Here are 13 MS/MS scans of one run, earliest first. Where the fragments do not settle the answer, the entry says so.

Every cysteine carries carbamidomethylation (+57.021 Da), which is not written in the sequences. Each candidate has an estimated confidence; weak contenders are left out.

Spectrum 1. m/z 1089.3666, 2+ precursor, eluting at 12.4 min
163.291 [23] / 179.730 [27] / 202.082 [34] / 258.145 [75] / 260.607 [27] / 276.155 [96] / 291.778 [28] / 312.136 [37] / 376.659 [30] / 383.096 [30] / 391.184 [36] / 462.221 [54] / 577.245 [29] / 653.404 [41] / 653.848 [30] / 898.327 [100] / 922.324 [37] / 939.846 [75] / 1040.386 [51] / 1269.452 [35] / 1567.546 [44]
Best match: SNT[Phospho]PMGDKDDDDDDDADEK (prob. 90%)
Modifications: phosphorylation on T3
Mass error: -3.5 ppm
Marked peaks: 202.082 [b2], 258.145 [y2-H2O], 276.155 [y2], 383.096 [b3], 391.184 [y3], 462.221 [y4], 577.245 [y5], 898.327 [y16(2+)], 922.324 [y8], 939.846 [y17-H3PO4(2+)], 1040.386 [precursor-H3PO4(2+)], 1567.546 [y14]

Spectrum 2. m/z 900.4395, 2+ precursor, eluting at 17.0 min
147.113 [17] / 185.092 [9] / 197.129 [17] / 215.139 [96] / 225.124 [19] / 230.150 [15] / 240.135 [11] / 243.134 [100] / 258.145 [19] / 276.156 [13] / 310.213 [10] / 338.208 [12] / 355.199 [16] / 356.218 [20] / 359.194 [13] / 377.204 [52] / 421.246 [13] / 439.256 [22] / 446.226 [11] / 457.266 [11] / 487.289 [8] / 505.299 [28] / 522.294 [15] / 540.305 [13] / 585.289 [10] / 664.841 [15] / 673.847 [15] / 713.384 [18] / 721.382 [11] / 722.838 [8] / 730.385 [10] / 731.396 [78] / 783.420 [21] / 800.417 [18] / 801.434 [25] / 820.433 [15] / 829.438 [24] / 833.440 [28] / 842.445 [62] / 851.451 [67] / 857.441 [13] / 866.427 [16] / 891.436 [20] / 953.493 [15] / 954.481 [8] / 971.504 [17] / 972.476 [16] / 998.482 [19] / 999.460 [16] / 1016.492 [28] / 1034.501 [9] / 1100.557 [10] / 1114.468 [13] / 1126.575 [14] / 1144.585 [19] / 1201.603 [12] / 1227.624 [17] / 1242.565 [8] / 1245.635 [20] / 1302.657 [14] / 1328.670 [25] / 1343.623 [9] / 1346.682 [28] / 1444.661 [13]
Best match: ELITTKDTS[Phospho]PEKTEK (prob. 99%)
Modifications: phosphorylation on S9
Mass error: +2.4 ppm
Marked peaks: 147.113 [y1], 215.139 [a2], 225.124 [b2-H2O], 230.150 [int(TK)], 243.134 [b2], 258.145 [y2-H2O], 276.156 [y2], 338.208 [b3-H2O], 355.199 [int(PEK)], 356.218 [b3], 359.194 [y3-H2O], 377.204 [y3], 439.256 [b4-H2O], 446.226 [int(TTKD)], 457.266 [b4], 487.289 [y4-H2O], 505.299 [y4], 540.305 [b5-H2O], 585.289 [int(PEKTE)], 673.847 [y12-H3PO4(2+)], 713.384 [y6-H2O], 722.838 [y12(2+)], 730.385 [y13-H3PO4(2+)], 731.396 [y6], 783.420 [b7-H2O], 800.417 [y7-H3PO4], 801.434 [b7], 851.451 [precursor-H3PO4(2+)], 891.436 [precursor-H2O(2+)], 971.504 [b9-H3PO4], 1016.492 [y9-H3PO4], 1114.468 [y9], 1144.585 [y10-H3PO4], 1242.565 [y10], 1245.635 [y11-H3PO4], 1343.623 [y11], 1346.682 [y12-H3PO4], 1444.661 [y12]

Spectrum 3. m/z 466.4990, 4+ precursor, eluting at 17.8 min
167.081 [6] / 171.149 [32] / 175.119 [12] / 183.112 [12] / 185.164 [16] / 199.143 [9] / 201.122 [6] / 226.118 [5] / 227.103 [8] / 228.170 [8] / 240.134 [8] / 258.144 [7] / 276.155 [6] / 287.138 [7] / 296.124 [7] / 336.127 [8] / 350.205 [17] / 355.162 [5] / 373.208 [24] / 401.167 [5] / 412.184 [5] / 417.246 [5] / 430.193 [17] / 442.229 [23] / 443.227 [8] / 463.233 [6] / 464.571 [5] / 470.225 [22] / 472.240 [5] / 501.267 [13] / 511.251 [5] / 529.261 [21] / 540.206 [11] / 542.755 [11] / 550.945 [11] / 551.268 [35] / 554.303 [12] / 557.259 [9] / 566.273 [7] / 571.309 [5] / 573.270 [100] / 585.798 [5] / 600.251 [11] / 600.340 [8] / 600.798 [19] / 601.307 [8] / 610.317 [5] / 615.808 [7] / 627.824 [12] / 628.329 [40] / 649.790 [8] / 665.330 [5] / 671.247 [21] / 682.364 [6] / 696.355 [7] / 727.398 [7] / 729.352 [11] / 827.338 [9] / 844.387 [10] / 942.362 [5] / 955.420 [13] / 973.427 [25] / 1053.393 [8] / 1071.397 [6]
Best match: VISTAHSLEDKQHLER (prob. 90%)
Modifications: none
Mass error: +1.2 ppm
Marked peaks: 175.119 [y1], 185.164 [a2], 287.138 [y2-NH3], 417.246 [y3], 464.571 [y11(3+)], 550.945 [y14(3+)], 554.303 [y4], 627.824 [y10(2+)], 665.330 [y5-NH3], 682.364 [y5]

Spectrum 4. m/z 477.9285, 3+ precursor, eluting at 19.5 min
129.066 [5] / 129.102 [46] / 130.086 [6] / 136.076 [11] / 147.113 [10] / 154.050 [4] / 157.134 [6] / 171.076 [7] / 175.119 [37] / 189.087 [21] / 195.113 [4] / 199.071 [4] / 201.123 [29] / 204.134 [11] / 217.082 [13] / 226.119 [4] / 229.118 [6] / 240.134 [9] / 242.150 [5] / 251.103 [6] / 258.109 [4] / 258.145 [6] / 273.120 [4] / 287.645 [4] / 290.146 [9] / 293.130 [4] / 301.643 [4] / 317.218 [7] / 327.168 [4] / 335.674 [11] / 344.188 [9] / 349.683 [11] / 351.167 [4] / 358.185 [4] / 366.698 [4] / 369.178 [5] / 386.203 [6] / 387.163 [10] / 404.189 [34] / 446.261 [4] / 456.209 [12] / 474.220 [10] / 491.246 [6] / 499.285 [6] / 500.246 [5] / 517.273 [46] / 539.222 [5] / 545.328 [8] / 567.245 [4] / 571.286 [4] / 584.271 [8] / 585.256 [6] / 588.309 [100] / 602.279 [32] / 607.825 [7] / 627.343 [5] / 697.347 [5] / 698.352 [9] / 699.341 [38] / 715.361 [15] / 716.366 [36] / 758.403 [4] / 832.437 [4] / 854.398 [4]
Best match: DLDKKDTAVELGK (prob. 90%)
Modifications: none
Mass error: +1.4 ppm
Marked peaks: 129.102 [y1-H2O], 130.086 [y1-NH3], 147.113 [y1], 201.123 [a2], 204.134 [y2], 229.118 [b2], 317.218 [y3], 358.185 [b6(2+)], 446.261 [y4], 545.328 [y5], 697.347 [b6-H2O], 715.361 [b6], 832.437 [y8]
Probably co-isolated: SEKEQLQALNDR, charge 3, m/z 477.58; its peaks: 175.119 [y1], 217.082 [b2], 290.146 [y2], 404.189 [y3], 474.220 [b4], 517.273 [y4], 588.309 [y5], 602.279 [b5], 716.366 [y6]

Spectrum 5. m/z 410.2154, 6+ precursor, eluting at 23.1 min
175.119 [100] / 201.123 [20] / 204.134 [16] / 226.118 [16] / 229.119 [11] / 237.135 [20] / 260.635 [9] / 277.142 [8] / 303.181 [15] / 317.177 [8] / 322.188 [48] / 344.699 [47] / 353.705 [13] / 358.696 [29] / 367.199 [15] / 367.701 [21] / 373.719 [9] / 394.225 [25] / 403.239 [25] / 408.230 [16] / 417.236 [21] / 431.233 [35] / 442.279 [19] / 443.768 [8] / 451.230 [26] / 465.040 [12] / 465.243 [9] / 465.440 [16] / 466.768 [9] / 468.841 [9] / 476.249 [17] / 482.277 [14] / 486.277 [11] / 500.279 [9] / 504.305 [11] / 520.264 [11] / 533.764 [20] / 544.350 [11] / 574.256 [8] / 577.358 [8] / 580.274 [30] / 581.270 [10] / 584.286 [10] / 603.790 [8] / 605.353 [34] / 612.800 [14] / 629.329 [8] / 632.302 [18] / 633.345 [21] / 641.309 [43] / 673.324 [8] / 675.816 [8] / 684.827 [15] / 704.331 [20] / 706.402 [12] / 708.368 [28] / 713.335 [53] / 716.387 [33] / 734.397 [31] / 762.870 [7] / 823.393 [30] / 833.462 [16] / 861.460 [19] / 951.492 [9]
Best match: VETLRPHVVGSGGTDKDKEEFR (prob. 99%)
Modifications: none
Mass error: +1.3 ppm
Marked peaks: 175.119 [y1], 201.123 [a2], 226.118 [y3(2+)], 229.119 [b2], 237.135 [int(HV)], 322.188 [y2], 408.230 [b7-H2O(2+)], 417.236 [b7(2+)], 451.230 [y3], 466.768 [b8(2+)], 476.249 [y7(2+)], 504.305 [int(LRPH)], 533.764 [y8(2+)], 580.274 [y4], 584.286 [y9(2+)], 603.790 [y10-H2O(2+)], 612.800 [y10(2+)], 632.302 [y11-H2O(2+)], 641.309 [y11(2+)], 675.816 [y12-H2O(2+)], 684.827 [y12(2+)], 704.331 [y13-H2O(2+)], 708.368 [y5], 713.335 [y13(2+)], 762.870 [y14(2+)], 823.393 [y6], 833.462 [b7], 951.492 [y7]

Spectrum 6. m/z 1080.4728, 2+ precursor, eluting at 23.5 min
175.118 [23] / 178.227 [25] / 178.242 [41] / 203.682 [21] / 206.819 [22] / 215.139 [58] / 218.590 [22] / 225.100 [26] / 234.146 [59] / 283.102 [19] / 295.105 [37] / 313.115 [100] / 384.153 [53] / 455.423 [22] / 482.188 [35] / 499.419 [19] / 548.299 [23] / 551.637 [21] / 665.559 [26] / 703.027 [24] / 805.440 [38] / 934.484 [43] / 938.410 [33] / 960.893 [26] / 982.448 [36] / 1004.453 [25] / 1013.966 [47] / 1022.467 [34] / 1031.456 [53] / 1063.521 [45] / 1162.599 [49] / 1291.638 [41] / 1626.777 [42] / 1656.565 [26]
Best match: QSNASS[Phospho]DVEVEEKETNVSK (prob. 50%); alternatively QSNAS[Phospho]SDVEVEEKETNVSK (prob. 40%)
The peaks do not settle the modification site.
Marked peaks (top candidate): 234.146 [y2], 313.115 [b3-NH3], 384.153 [b4-NH3], 548.299 [y5], 805.440 [y7], 934.484 [y8], 1063.521 [y9], 1162.599 [y10], 1291.638 [y11]

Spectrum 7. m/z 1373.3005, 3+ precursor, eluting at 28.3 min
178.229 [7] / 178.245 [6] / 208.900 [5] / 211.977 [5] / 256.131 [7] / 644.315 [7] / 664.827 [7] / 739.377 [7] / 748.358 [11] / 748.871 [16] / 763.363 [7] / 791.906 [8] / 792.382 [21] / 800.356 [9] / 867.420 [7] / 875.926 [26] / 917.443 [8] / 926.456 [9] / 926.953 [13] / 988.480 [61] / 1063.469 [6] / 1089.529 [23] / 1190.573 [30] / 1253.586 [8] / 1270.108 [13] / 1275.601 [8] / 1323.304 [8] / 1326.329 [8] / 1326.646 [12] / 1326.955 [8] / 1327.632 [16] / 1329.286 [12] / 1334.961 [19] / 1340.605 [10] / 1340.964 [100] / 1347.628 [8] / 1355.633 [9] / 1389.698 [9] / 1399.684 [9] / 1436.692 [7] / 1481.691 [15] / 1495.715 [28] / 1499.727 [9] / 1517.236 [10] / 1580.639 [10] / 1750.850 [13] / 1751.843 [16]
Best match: T[Phospho]QSEESRPQSLQQPATSTTETPASPAHTTPQTQNTSGR (prob. 35%); alternatively TQS[Phospho]EESRPQSLQQPATSTTETPASPAHTTPQTQNTSGR (prob. 25%); alternatively TQSEES[Phospho]RPQSLQQPATSTTETPASPAHTTPQTQNTSGR (prob. 20%); alternatively TQSEESRPQS[Phospho]LQQPATSTTETPASPAHTTPQTQNTSGR (prob. 10%); alternatively anything else (prob. 10%)
The peaks do not settle the modification site.
Marked peaks (top candidate): 256.131 [int(PAS)], 644.315 [y6-H2O], 748.358 [y14(2+)], 763.363 [y7], 800.356 [b7-H3PO4], 867.420 [y17-NH3(2+)], 875.926 [y17(2+)], 917.443 [y18-H2O(2+)], 926.456 [y18(2+)], 926.953 [y18(2+) 13C], 988.480 [y9], 1089.529 [y10], 1190.573 [y11], 1270.108 [y25(2+)], 1327.632 [y12], 1481.691 [b13-H3PO4], 1495.715 [y14], 1750.850 [y17], 1751.843 [y17 13C]

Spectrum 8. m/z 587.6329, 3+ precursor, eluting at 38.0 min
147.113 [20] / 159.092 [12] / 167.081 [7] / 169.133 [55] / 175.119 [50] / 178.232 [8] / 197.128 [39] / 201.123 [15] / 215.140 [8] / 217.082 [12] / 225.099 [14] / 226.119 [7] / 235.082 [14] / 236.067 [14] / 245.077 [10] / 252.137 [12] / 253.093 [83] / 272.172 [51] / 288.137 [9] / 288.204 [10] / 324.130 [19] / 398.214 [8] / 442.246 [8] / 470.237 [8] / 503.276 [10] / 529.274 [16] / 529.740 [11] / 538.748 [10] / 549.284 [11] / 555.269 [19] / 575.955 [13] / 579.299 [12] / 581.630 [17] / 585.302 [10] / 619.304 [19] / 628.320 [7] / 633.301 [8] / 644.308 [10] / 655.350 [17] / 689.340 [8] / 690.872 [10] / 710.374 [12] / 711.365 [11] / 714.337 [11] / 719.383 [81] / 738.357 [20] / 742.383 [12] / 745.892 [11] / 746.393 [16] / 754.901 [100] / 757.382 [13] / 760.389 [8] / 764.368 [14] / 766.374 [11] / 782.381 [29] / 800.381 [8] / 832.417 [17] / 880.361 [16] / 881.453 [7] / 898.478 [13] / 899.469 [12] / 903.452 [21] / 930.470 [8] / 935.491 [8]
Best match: DHAGASALVHALDRGDR (prob. 90%)
Modifications: none
Mass error: +3.1 ppm
Marked peaks: 175.119 [y1], 225.099 [a2], 235.082 [b2-H2O], 252.137 [y4(2+)], 253.093 [b2], 324.130 [b3], 470.237 [y8(2+)], 503.276 [y4], 581.630 [precursor-H2O(3+)], 655.350 [y12(2+)], 690.872 [y13(2+)], 710.374 [y14-H2O(2+)], 719.383 [y14(2+)], 745.892 [y15-H2O(2+)], 746.393 [y15-NH3(2+)], 754.901 [y15(2+)]

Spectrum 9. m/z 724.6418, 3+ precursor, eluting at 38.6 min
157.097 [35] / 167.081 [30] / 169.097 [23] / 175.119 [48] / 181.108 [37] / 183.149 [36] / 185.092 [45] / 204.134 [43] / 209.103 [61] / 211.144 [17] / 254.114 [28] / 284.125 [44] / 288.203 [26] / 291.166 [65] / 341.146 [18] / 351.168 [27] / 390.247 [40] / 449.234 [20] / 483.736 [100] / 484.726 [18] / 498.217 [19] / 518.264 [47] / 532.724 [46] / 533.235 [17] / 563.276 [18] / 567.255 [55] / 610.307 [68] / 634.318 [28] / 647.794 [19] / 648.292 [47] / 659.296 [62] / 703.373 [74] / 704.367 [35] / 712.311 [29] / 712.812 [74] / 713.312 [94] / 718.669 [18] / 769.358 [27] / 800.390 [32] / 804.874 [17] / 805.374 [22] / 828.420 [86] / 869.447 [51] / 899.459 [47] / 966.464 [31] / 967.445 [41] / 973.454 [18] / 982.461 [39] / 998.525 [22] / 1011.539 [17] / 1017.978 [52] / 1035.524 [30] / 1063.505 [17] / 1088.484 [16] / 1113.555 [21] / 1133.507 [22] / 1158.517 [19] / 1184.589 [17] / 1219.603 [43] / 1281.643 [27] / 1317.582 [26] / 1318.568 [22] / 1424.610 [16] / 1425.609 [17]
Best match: MGPSSSPIPSPS[Phospho]PS[Phospho]PTDSKR (prob. 85%); alternatively anything else (prob. 15%)
Modifications: phosphorylation on S12 and phosphorylation on S14
Mass error: +1.3 ppm
Marked peaks: 175.119 [y1], 390.247 [y3], 567.255 [y10-H3PO4(2+)], 659.296 [y12-H3PO4(2+)], 703.373 [y6], 869.447 [y8-H3PO4], 1133.507 [y10-H3PO4], 1317.582 [y12-H3PO4]
Probably co-isolated: HAEQERDELADEIANSASGK, charge 3, m/z 724.01; its peaks: 204.134 [y2], 209.103 [b2], 291.166 [y3], 449.234 [y5], 563.276 [y6], 634.318 [y7]

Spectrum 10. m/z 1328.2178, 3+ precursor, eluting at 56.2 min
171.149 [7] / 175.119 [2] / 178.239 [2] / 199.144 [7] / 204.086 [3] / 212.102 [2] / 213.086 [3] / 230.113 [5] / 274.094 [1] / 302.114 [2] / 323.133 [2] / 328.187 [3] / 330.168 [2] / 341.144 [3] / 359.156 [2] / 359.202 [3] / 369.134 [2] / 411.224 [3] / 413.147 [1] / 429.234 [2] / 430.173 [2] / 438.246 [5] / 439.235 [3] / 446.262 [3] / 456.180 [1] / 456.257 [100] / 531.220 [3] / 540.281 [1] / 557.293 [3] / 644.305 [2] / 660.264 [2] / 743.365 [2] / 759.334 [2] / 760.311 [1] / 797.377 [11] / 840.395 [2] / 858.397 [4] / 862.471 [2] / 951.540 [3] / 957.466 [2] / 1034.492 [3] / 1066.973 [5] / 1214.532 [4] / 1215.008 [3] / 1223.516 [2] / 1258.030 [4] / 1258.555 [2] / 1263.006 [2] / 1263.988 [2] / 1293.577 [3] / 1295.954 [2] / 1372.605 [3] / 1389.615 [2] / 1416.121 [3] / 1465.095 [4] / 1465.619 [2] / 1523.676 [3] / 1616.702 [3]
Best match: VVETQWDVSSAASPES[Phospho]PEECARPEEPAS[Phospho]PEDPPSR (prob. 50%); alternatively VVETQWDVSSAAS[Phospho]PESPEECARPEEPAS[Phospho]PEDPPSR (prob. 20%); alternatively VVETQWDVS[Phospho]SAASPESPEECARPEEPAS[Phospho]PEDPPSR (prob. 10%); alternatively VVETQWDVSS[Phospho]AASPESPEECARPEEPAS[Phospho]PEDPPSR (prob. 10%); alternatively anything else (prob. 10%)
The peaks do not settle the modification site.
Marked peaks (top candidate): 171.149 [a2], 175.119 [y1], 199.144 [b2], 212.102 [int(TQ-H2O)], 213.086 [int(DP)], 230.113 [int(TQ)], 302.114 [int(WD)], 328.187 [b3], 330.168 [int(VET)], 341.144 [int(ETQ-H2O)], 359.156 [int(ETQ)], 359.202 [y3], 411.224 [b4-H2O], 429.234 [b4], 430.173 [int(QWD)], 438.246 [y4-H2O], 439.235 [y4-NH3], 456.257 [y4], 531.220 [int(TQWD)], 557.293 [b5], 743.365 [b6], 797.377 [y7], 840.395 [b7-H2O], 858.397 [b7], 957.466 [b8], 1034.492 [y10-H3PO4], 1263.006 [y22-H3PO4(2+)], 1389.615 [y13-H3PO4], 1465.619 [b26-H2O(2+)]

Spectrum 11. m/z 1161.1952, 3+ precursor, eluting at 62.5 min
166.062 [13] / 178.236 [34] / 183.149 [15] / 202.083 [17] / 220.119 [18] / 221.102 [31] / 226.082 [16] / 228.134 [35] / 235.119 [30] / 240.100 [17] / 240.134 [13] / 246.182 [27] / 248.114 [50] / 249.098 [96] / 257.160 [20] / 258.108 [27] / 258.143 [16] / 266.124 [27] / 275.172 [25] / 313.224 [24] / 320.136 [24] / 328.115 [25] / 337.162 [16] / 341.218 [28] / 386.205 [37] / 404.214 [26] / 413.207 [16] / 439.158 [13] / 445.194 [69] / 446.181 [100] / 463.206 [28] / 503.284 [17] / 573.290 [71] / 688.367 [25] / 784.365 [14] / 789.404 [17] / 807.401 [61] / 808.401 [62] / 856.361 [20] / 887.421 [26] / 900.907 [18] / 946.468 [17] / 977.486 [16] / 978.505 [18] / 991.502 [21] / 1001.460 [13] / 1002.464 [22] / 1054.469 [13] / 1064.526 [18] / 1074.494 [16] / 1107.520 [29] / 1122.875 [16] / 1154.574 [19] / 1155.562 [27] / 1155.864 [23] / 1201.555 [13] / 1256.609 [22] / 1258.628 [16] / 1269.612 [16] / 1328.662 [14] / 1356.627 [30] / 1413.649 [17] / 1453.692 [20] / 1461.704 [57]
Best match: QHAGS[Phospho]PPTDMRPAPTSGFPISDYTTTNAVEQK (prob. 75%); alternatively QHAGSPPT[Phospho]DMRPAPTSGFPISDYTTTNAVEQK (prob. 5%); alternatively anything else (prob. 20%)
The peaks do not settle the modification site.
Marked peaks (top candidate): 248.114 [b2-H2O], 249.098 [b2-NH3], 257.160 [y2-H2O], 258.143 [y2-NH3], 266.124 [b2], 275.172 [y2], 320.136 [b3-NH3], 337.162 [b3], 386.205 [y3-H2O], 404.214 [y3], 463.206 [b5-H3PO4], 503.284 [y4], 688.367 [y6], 789.404 [y7], 856.361 [b16(2+)], 991.502 [y9], 1054.469 [b20-H2O(2+)], 1154.574 [y10], 1269.612 [y11], 1356.627 [y12]

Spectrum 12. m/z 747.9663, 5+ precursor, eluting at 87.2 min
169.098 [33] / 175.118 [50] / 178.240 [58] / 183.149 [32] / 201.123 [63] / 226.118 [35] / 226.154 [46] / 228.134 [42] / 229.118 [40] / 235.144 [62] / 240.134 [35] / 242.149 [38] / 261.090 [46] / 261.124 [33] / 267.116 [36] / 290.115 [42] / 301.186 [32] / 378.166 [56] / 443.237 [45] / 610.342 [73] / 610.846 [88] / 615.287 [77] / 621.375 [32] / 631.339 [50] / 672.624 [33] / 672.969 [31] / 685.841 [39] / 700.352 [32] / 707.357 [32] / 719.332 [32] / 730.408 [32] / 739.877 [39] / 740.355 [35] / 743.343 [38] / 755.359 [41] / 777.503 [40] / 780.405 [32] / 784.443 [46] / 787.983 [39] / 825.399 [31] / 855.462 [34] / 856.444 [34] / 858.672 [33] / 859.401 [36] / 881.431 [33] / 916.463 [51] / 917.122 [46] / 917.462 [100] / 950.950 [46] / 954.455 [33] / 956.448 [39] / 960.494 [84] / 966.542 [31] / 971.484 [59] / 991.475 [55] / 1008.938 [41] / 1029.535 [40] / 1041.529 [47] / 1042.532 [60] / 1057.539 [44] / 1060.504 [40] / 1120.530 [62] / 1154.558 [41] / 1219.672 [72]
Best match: GS[Phospho]YMEVEDNRSQVETEDLILKPGVVHVIDIDR (prob. 30%); alternatively GSYMEVEDNRS[Phospho]QVETEDLILKPGVVHVIDIDR (prob. 15%); alternatively GSYMEVEDNRSQVET[Phospho]EDLILKPGVVHVIDIDR (prob. 10%); alternatively anything else (prob. 45%)
The peaks do not settle the modification site.
Marked peaks (top candidate): 175.118 [y1], 290.115 [b3-H3PO4], 610.342 [y11(2+)], 610.846 [y11(2+) 13C], 631.339 [y5], 730.408 [y6], 966.542 [y8], 1219.672 [y11]

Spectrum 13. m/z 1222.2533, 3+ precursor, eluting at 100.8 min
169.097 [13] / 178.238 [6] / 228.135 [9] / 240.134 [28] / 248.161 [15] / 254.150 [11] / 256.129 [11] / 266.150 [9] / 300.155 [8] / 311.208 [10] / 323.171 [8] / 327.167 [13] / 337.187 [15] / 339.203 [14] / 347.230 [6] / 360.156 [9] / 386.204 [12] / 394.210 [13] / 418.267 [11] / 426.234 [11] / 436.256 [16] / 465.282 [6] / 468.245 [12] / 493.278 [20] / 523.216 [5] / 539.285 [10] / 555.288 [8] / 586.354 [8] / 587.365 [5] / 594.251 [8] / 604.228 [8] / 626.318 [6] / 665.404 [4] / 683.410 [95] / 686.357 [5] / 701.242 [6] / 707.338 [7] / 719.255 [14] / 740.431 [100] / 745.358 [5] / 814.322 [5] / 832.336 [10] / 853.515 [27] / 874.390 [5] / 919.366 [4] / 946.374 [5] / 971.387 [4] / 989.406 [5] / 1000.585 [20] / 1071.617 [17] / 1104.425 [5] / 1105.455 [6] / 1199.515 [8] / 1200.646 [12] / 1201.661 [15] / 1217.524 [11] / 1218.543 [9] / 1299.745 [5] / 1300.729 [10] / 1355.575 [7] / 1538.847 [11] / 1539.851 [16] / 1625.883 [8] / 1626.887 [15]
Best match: ASLNPFDEDDLSS[Phospho]PTEGAISPAAVEAFLGPPAAVTK (prob. 60%); alternatively ASLNPFDEDDLSSPTEGAIS[Phospho]PAAVEAFLGPPAAVTK (prob. 15%); alternatively ASLNPFDEDDLS[Phospho]SPTEGAISPAAVEAFLGPPAAVTK (prob. 10%); alternatively ASLNPFDEDDLSSPT[Phospho]EGAISPAAVEAFLGPPAAVTK (prob. 10%)
The peaks do not settle the modification site.
Marked peaks (top candidate): 169.097 [int(PA)], 228.135 [int(LN)], 240.134 [int(PAA)], 248.161 [y2], 254.150 [b3-H2O], 256.129 [int(SPA)], 266.150 [int(PPA)], 300.155 [int(AVE)], 323.171 [int(GPPA)], 327.167 [int(SPAA)], 337.187 [int(PPAA)], 339.203 [int(PAAV)], 347.230 [y3], 360.156 [int(PFD)], 386.204 [b4], 418.267 [y4], 436.256 [int(PPAAV)], 468.245 [int(PAAVE)], 539.285 [int(PAAVEA)], 586.354 [y6], 604.228 [int(PFDED)], 665.404 [y7-H2O], 683.410 [y7], 719.255 [int(PFDEDD)], 740.431 [y8], 745.358 [b7], 853.515 [y9], 874.390 [b8], 989.406 [b9], 1000.585 [y10], 1071.617 [y11], 1199.515 [b11-H2O], 1200.646 [y12], 1217.524 [b11], 1299.745 [y13], 1538.847 [y16], 1539.851 [y16 13C], 1625.883 [y17]

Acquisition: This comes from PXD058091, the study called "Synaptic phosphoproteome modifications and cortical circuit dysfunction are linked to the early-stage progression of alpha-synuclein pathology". Sample source (organism): Mus musculus. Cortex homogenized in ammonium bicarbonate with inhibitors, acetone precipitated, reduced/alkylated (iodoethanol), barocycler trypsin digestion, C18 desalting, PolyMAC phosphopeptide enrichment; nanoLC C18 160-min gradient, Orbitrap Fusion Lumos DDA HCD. The sample: strain: C57; material: sensorimotor cortex homogenate; treatment: alpha-synuclein preformed fibrils; time: 3 months post-injection; extract: phosphopeptide enrichment (PolyMAC). Digestion enzyme: trypsin. Spectra were acquired by HCD fragmentation; the instrument was Orbitrap Fusion Lumos.